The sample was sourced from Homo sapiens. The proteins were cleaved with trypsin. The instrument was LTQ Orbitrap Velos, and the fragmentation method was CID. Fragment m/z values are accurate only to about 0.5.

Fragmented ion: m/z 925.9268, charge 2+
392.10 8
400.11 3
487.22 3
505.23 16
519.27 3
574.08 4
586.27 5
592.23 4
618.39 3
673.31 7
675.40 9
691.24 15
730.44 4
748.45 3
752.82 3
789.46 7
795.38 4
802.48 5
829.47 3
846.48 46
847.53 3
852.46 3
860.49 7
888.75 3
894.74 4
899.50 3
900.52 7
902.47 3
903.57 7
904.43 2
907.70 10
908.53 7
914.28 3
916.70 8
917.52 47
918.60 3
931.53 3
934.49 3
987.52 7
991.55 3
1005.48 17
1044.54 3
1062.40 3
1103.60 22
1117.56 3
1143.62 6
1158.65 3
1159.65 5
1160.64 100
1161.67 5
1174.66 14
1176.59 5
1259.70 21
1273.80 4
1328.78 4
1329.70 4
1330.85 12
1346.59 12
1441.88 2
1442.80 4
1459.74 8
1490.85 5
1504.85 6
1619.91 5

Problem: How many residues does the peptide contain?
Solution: Peptide length = 17 residues.

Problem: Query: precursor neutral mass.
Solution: Taking the proton mass 1.00728 off the m/z and then multiplying by 2 gives 1849.839 Da.

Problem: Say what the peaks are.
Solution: 392.10 -> y3 +C[+57.0215]GR | 505.23 -> y4 +L | 618.39 -> y5 +I | 675.40 -> y6 +G | 789.46 -> y7 +N | 846.48 -> y8 +G | 917.52 -> y9 +A | 1103.60 -> y10 +W | 1160.64 -> y11 +G | 1259.70 -> y12 +V | 1330.85 -> y13 +A | 1504.85 -> y14 +C[+71.0371] | 802.48 -> y15²⁺ +V | 592.23 -> b5 | 691.24 -> b6 +V | 748.45 -> b7 +G | 934.49 -> b8 +W | 1005.48 -> b9 +A | 1062.40 -> b10 +G | 1176.59 -> b11 +N | 1346.59 -> b13 +GI | 1459.74 -> b14 +L | 1619.91 -> b15 +C[+57.0215] | 487.22 -> y4-H2O | 829.47 -> y8-NH3 | 899.50 -> y9-H2O | 900.52 -> y9-NH3 | 1143.62 -> y11-NH3 | 673.31 -> b6-H2O | 730.44 -> b7-H2O | 987.52 -> b9-H2O | 1044.54 -> b10-H2O | 1158.65 -> b11-H2O | 1159.65 -> b11-NH3 | 1328.78 -> b13-H2O | 1329.70 -> b13-NH3 | 1442.80 -> b14-NH3 | 847.53 -> y8 isotope | 918.60 -> y9 isotope | 1161.67 -> y11 isotope

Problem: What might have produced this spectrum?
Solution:
1. SC[+57.0215]VC[+71.0371]AVGWAGNGILC[+57.0215]GR | probable